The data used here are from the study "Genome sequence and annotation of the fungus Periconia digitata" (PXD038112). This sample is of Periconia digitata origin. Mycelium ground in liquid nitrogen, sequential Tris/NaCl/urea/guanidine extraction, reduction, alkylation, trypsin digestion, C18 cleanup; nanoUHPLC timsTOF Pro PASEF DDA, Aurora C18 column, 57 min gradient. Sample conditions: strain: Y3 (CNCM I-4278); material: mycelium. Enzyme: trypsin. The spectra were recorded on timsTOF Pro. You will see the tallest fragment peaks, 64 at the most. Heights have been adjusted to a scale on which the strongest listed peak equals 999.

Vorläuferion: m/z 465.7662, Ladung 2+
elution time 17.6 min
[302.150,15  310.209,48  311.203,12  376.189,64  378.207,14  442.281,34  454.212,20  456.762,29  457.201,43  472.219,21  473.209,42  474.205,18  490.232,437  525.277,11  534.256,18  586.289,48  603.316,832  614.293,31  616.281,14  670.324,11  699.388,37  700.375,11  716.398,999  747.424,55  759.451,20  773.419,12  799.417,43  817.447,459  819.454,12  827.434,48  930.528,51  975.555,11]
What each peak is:
m/z 376.189: y4
m/z 490.232: y5
m/z 603.316: y6
m/z 716.398: y7
m/z 817.447: y8
m/z 472.219: y5-H2O
m/z 473.209: y5-NH3
m/z 586.289: y6-NH3
m/z 310.209: b3-H2O
m/z 456.762: p-H2O^2
m/z 930.528: p
Best match: LTILNGSGR
Confidence: high
Lower-ranked matches: none in contention
Explained intensity: 86%
Backbone bonds with an ion: 5 of 8
Protein match: ATP citrate synthase (PDIGIT_LOCUS505, A0A9W4XGA8)
Measured neutral mass: 929.518 Da
Order taken from the database: G6-R9